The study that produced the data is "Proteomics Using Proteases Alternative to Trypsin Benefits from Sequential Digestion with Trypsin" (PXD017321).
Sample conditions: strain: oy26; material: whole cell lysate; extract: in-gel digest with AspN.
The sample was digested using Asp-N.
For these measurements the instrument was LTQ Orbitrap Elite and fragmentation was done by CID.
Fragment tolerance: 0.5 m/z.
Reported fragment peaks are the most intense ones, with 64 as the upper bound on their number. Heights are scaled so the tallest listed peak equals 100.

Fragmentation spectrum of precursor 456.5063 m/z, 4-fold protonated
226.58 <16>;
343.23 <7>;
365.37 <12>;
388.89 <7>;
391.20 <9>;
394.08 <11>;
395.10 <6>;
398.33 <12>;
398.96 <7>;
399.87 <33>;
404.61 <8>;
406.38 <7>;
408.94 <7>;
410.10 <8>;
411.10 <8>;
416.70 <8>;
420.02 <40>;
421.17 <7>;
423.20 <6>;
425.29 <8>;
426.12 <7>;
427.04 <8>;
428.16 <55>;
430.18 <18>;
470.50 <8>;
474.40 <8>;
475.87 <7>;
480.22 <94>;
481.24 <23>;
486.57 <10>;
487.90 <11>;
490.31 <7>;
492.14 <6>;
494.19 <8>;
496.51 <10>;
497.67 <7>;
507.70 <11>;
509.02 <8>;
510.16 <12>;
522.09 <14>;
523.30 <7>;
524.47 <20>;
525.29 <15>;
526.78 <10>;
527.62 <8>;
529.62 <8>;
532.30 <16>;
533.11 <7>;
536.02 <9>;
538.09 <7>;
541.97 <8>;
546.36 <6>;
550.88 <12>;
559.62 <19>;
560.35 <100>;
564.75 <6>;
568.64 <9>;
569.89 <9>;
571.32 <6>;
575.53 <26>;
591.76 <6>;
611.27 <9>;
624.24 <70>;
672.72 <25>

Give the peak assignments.
343.23 b(3), 425.29 y(7)^2, 480.22 b(4), 481.24 b(4) M+1, 487.90 b(8)^2, 524.47 y(4), 624.24 y(10)^2, 672.72 y(11)^2

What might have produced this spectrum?
DRAHPKLRPLDRTTF (very strong)

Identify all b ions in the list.
b3, b4 and b8.

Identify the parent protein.
Replication factor C subunit 1 (rfc1, O60182), residues 520 to 534.

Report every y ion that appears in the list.
y4, y7, y10 and y11.

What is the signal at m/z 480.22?
m/z 480.22 is b(4): the first 4 residues (DRAH), charge 1+.